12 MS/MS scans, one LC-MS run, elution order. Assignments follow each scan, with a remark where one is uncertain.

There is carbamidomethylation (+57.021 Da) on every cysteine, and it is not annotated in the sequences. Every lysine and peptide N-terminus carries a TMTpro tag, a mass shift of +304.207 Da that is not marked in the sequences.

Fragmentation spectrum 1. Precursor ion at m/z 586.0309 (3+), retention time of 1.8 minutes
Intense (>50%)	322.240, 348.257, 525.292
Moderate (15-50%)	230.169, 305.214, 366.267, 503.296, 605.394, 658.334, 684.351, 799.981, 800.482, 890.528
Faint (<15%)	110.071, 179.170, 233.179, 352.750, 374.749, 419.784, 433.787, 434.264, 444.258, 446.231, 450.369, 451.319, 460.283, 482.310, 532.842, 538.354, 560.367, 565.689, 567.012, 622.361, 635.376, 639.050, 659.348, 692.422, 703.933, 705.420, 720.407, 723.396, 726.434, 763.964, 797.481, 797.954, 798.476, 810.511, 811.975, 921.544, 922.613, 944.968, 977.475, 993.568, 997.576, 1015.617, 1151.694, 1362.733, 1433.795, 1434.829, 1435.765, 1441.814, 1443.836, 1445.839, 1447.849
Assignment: EKPTSPGK (confidence 0.80)
Assignments:
| m/z | ion |
|---|---|
| 305.214 | intact tag |
| 433.787 | b2^2 |
| 434.264 | b1 |
| 451.319 | y1 |
| 482.310 | b3^2 |
| 532.842 | b4^2 |
| 605.394 | y3 |
| 692.422 | y4 |
| 890.528 | y6 |
| 1151.694 | b5 |

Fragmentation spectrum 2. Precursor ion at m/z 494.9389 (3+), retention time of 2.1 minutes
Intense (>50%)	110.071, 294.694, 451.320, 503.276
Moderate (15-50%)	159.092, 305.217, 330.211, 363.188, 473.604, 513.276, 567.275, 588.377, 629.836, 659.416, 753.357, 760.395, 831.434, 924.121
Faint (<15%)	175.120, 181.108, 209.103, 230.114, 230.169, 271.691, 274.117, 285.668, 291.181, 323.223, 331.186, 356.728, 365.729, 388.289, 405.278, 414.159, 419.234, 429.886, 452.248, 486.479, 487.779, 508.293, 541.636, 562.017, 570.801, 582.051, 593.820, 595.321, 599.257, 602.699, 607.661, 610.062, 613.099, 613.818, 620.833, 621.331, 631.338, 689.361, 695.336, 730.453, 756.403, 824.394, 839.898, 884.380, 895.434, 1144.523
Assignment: M[Oxidation]DWAAHK (confidence 0.99)
Modifications: oxidation on M1 | Calculated mass: 1481.7946 Da | Intensity explained: 62% | Peptide ends: one end was not made by the enzyme
Assignments:
| m/z | ion |
|---|---|
| 110.071 | immonium H |
| 159.092 | immonium W |
| 181.108 | int AH-CO |
| 209.103 | int AH |
| 294.694 | y2^2 |
| 330.211 | y3^2 |
| 365.729 | y4^2 |
| 451.320 | y1 |
| 452.248 | b1 |
| 473.604 | precursor-CH4SO^3 |
| 503.276 | b2-CH4SO |
| 567.275 | b2 |
| 588.377 | y2 |
| 659.416 | y3 |
| 689.361 | b3-CH4SO |
| 730.453 | y4 |
| 753.357 | b3 |
| 760.395 | b4-CH4SO |
| 824.394 | b4 |
| 831.434 | b5-CH4SO |
| 895.434 | b5 |

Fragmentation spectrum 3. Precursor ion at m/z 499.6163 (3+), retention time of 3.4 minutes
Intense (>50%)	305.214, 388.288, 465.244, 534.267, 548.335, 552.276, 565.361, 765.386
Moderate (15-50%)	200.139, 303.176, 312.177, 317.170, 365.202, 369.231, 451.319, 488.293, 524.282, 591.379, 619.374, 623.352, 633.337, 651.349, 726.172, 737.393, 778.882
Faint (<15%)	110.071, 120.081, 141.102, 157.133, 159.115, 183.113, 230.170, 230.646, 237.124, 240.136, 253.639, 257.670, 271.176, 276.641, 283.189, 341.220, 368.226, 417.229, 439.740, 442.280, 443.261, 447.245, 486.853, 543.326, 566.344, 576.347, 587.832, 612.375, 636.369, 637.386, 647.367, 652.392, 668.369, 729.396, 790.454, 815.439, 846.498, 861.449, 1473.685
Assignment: CSVNLAN[Ammonia-loss]K (confidence 0.55)
Assignments:
| m/z | ion |
|---|---|
| 305.214 | intact tag |
| 451.319 | y1 |
| 465.244 | b1 |
| 524.282 | a2 |
| 534.267 | b2-H2O |
| 548.335 | y2 |
| 552.276 | b2 |
| 619.374 | y3 |
| 623.352 | a3 |
| 633.337 | b3-H2O |
| 651.349 | b3 |
| 737.393 | a4 |
| 765.386 | b4 |
| 846.498 | y5 |
| 861.449 | b5-NH3 |

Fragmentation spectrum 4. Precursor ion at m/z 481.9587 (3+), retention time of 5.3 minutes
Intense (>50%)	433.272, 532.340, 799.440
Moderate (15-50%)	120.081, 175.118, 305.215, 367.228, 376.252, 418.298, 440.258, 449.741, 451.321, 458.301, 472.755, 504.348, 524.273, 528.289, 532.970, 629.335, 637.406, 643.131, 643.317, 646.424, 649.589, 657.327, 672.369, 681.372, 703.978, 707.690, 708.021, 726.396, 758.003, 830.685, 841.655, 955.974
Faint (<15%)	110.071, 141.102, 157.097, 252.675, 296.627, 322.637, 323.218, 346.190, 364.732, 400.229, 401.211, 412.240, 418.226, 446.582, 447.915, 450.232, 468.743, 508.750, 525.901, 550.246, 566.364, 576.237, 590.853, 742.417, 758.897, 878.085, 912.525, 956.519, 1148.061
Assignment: AGVIGLTQT[Dehydrated]AAR (confidence 0.85)
Modifications: dehydration on T9 | Calculated mass: 1442.8530 Da | Intensity explained: 32%
Assignments:
| m/z | ion |
|---|---|
| 175.118 | y1 |
| 305.215 | intact tag |
| 376.252 | b1 |
| 400.229 | y4 |
| 433.272 | b2 |
| 504.348 | a3 |
| 528.289 | y5 |
| 532.340 | b3 |
| 629.335 | y6 |
| 742.417 | y7 |
| 799.440 | y8 |
| 912.525 | y9 |

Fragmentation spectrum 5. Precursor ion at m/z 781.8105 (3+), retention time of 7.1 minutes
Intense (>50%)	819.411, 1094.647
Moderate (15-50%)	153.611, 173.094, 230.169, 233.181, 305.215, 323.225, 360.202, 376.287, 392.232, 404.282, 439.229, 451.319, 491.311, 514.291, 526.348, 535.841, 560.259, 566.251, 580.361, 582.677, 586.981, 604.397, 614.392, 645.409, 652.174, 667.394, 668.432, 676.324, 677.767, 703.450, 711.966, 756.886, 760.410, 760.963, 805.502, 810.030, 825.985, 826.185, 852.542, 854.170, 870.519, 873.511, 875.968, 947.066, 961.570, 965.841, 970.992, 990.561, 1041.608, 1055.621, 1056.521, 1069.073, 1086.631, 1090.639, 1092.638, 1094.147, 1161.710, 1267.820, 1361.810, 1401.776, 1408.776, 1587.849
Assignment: VSIAVKQADEIEK as its M+1 isotope (confidence 0.99)
Modifications: only the fixed ones | Calculated mass: 2341.4038 Da | Intensity explained: 20%
Assignments:
| m/z | ion |
|---|---|
| 305.215 | intact tag |
| 376.287 | a1 |
| 404.282 | b1 |
| 451.319 | y1 |
| 491.311 | b2 |
| 580.361 | y2 |
| 604.397 | b3 |
| 703.450 | b8^2 |
| 760.963 | b9^2 |
| 825.985 | y9-NH3^2 |
| 873.511 | b11-NH3^2 |
| 961.570 | y12-NH3^2 |

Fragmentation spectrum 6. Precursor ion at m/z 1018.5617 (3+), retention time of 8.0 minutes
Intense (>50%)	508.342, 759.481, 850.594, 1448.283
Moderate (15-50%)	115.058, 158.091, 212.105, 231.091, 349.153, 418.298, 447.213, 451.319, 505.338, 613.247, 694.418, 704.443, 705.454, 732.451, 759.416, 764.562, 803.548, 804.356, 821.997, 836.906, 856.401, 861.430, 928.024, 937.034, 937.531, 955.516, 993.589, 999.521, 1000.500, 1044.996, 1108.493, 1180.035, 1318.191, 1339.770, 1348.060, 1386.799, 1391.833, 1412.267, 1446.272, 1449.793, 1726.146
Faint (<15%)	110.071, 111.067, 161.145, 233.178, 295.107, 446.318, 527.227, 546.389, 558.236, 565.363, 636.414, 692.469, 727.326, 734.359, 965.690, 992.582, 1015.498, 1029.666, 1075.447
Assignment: IKLPQGYHPNDVEEEWGK as its M+2 isotope (confidence 0.55); or IKLPQGYHPN[Deamidated]DVEEEWGK as its M+1 isotope (confidence 0.15)
A deamidated peptide is hard to tell from a heavier isotope of the unmodified one.
Assignments (best match):
| m/z | ion |
|---|---|
| 110.071 | immonium H |
| 418.298 | b1 |
| 451.319 | y1 |
| 508.342 | y2 |
| 694.418 | y3 |
| 821.997 | b9^2 |
| 850.594 | b2 |
| 928.024 | b11-NH3^2 |
| 1044.996 | y15^2 |

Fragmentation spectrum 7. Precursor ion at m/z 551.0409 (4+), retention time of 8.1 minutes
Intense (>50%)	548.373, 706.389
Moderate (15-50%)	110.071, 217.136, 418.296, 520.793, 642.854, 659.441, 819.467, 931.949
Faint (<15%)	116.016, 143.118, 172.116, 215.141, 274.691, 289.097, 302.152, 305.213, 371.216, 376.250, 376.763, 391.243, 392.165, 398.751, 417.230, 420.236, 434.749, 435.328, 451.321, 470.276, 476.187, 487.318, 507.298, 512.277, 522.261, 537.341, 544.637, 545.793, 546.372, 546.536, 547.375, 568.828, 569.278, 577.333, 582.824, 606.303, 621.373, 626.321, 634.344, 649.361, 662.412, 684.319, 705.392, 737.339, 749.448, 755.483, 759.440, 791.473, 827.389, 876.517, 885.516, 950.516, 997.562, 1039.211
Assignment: LCAGIMITAS[Phospho]HNPK (confidence 0.98)
Modifications: phosphorylation on S10 | Calculated mass: 2200.1395 Da | Intensity explained: 54%
Assignments:
| m/z | ion |
|---|---|
| 110.071 | immonium H |
| 274.691 | y2^2 |
| 289.097 | int CAG |
| 302.152 | int GIM |
| 305.213 | intact tag |
| 418.296 | b1 |
| 434.749 | y5-H3PO4^2 |
| 451.321 | y1 |
| 520.793 | y7-H3PO4^2 |
| 546.536 | precursor-H2O^4 |
| 548.373 | y2 |
| 577.333 | y8-H3PO4^2 |
| 621.373 | a3 |
| 626.321 | y8^2 |
| 642.854 | y9-H3PO4^2 |
| 649.361 | b3 |
| 662.412 | y3 |
| 706.389 | b4 |
| 791.473 | a5 |
| 819.467 | b5 |
| 827.389 | b12^2 |
| 950.516 | b6 |

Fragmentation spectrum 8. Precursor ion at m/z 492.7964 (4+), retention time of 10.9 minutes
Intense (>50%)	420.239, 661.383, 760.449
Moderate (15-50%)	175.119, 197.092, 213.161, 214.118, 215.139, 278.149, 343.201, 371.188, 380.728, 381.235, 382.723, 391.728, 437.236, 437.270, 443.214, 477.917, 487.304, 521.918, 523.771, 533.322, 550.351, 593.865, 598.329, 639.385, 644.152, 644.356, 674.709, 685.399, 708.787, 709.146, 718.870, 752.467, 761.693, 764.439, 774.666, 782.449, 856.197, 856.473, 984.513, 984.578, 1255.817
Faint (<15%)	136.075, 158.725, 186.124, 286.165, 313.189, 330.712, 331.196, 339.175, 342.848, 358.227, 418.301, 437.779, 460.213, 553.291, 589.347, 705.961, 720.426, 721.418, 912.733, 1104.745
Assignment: DIQVIVNVPPTIQAR as its M+1 isotope (confidence 0.99)
Modifications: only the fixed ones | Calculated mass: 1966.1536 Da | Intensity explained: 37%
Assignments:
| m/z | ion |
|---|---|
| 175.119 | y1 |
| 286.165 | y5-NH3^2 |
| 343.201 | y6^2 |
| 382.723 | y7-H2O^2 |
| 391.728 | y7^2 |
| 420.239 | b1 |
| 487.304 | y4 |
| 533.322 | b2 |
| 644.356 | b3-NH3 |
| 661.383 | b3 |
| 685.399 | y6 |
| 760.449 | b4 |
| 764.439 | y7-H2O |
| 782.449 | y7 |

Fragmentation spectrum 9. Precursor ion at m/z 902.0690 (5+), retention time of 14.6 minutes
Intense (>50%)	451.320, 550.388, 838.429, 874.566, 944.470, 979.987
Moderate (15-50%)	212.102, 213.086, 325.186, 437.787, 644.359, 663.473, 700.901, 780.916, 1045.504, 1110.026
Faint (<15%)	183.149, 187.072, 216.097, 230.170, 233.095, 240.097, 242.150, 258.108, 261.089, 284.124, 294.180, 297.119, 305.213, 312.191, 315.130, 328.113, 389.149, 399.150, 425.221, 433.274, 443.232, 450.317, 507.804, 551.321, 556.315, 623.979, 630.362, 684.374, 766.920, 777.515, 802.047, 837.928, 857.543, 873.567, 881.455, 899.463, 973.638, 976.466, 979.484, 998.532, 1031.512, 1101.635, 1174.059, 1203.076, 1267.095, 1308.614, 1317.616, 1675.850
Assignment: QTRPVQSWLCDPDAMEQGETPLTMLQSQVPNIVK as its M+1 isotope (confidence 0.98)
Modifications: only the fixed ones | Calculated mass: 4504.3050 Da | Intensity explained: 90%
Assignments:
| m/z | ion |
|---|---|
| 187.072 | int DA |
| 212.102 | int PN |
| 213.086 | int DP |
| 216.097 | int QS |
| 233.095 | int TM |
| 240.097 | int EQ-H2O |
| 242.150 | int LQ |
| 258.108 | int EQ |
| 261.089 | int ME |
| 284.124 | int PDA |
| 294.180 | int TPL-H2O |
| 297.119 | int EQG-H2O |
| 305.213 | intact tag |
| 312.191 | int TPL |
| 315.130 | int EQG |
| 325.186 | int PVQ |
| 328.113 | int DPD |
| 389.149 | int LCD |
| 399.150 | int DPDA |
| 433.274 | b1 |
| 437.787 | y5^2 |
| 443.232 | int PLTM |
| 451.320 | y1 |
| 507.804 | b6^2 |
| 550.388 | y2 |
| 551.321 | b7^2 |
| 556.315 | int PLTML |
| 644.359 | b8^2 |
| 663.473 | y3 |
| 684.374 | int PLTMLQ |
| 700.901 | b9^2 |
| 777.515 | y4 |
| 780.916 | b10^2 |
| 838.429 | b11^2 |
| 857.543 | y5-NH3 |
| 874.566 | y5 |
| 944.470 | b13^2 |
| 973.638 | y6 |
| 979.987 | b14^2 |
| 1045.504 | b15^2 |
| 1101.635 | b7 |
| 1110.026 | b16^2 |
| 1174.059 | b17^2 |
| 1267.095 | b19^2 |
| 1308.614 | b20-H2O^2 |
| 1317.616 | b20^2 |
| 1675.850 | b11 |

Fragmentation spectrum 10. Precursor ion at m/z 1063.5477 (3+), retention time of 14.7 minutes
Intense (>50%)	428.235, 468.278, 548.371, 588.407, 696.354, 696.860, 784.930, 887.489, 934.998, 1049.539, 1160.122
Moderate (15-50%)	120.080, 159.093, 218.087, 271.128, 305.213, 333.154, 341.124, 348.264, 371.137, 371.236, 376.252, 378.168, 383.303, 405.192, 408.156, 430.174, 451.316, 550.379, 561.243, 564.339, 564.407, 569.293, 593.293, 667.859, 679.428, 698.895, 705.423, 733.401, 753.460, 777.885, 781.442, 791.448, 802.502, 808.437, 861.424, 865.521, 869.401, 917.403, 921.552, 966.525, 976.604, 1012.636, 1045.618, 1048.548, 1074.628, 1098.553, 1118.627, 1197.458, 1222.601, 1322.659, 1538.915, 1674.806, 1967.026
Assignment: YLAEWMVHGYPSEN[Deamidated]VWELDLK (confidence 0.85)
Modifications: deamidation on N14 | Calculated mass: 3187.6186 Da | Intensity explained: 19%
Assignments:
| m/z | ion |
|---|---|
| 159.093 | immonium W |
| 305.213 | intact tag |
| 451.316 | y1 |
| 468.278 | b1 |
| 564.407 | y2 |
| 679.428 | y3 |
| 696.354 | b9^2 |
| 696.860 | b9^2 M+1 |
| 777.885 | b10^2 |
| 781.442 | b4 |
| 921.552 | y5 |
| 1098.553 | b6 |

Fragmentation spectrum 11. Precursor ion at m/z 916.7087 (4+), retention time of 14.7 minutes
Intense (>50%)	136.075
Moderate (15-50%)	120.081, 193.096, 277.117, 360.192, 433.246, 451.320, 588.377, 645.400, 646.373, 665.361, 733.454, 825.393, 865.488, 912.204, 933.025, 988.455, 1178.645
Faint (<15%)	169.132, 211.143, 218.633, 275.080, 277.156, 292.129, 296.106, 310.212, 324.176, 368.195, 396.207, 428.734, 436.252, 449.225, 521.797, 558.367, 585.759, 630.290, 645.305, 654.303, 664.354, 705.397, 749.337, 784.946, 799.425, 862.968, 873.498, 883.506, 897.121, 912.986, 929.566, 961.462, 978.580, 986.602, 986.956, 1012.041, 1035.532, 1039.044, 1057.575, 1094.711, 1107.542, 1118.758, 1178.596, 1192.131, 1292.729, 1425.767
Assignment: MTQCYFEGGYQETPVYLLAELGYGHK as its M+1 isotope (confidence 0.90)
Modifications: only the fixed ones | Calculated mass: 3661.8082 Da | Intensity explained: 53%
Assignments:
| m/z | ion |
|---|---|
| 120.081 | immonium F |
| 136.075 | immonium Y |
| 277.117 | int FE |
| 277.156 | int YL |
| 292.129 | int YQ |
| 360.192 | int PVY |
| 433.246 | y5^2 |
| 436.252 | b1 |
| 451.320 | y1 |
| 588.377 | y2 |
| 645.400 | y3 |
| 646.373 | y9^2 |
| 665.361 | b3 |
| 825.393 | b4 |
| 865.488 | y5 |
| 873.498 | y13-H2O^2 |
| 912.204 | precursor-NH3^4 |
| 933.025 | y14^2 |
| 978.580 | y6 |
| 988.455 | b5 |
| 1178.645 | y8 |

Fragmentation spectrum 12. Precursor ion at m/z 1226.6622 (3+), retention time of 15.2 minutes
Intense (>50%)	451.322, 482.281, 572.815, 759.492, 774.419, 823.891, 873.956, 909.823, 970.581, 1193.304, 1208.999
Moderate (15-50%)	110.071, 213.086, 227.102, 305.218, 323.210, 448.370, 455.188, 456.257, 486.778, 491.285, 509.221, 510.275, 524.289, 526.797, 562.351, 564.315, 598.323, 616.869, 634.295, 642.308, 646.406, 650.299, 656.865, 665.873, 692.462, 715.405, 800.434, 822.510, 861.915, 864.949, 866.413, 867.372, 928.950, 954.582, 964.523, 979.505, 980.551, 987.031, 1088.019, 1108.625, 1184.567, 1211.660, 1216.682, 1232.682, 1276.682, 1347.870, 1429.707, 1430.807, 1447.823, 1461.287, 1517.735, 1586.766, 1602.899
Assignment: LLPDHTYSVVSGGDPLCIPELTWEQLK as its M+2 isotope (confidence 0.75)
Assignments:
| m/z | ion |
|---|---|
| 110.071 | immonium H |
| 451.322 | y1 |
| 482.281 | b6-H2O^2 |
| 491.285 | b6^2 |
| 572.815 | b7^2 |
| 656.865 | b9-H2O^2 |
| 665.873 | b9^2 |
| 692.462 | y3 |
| 715.405 | b10^2 |
| 1108.625 | y6 |
| 1430.807 | y9-NH3 |
| 1447.823 | y9 |

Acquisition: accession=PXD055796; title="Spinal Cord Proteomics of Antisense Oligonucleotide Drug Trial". Sampled organism(s): Homo sapiens. Post-mortem spinal cord tissue from C9orf72 ALS patients treated with the antisense oligonucleotide BIIB078, untreated C9orf72 ALS cases and controls was profiled by global proteomics to assess target engagement and proteome changes. Samples were TMT-multiplexed in two batches, each fractionated offline by high-pH reversed-phase chromatography. Urea lysis, LysC/trypsin digestion, HLB desalting, TMT labelling with a pooled internal standard per batch, high-pH reversed-phase offline fractionation, nano C18 180-min gradient, data-dependent HCD MS/MS on Orbitrap Astral. Proteolysis was carried out with trypsin. Instrument and fragmentation method: Orbitrap Astral, HCD.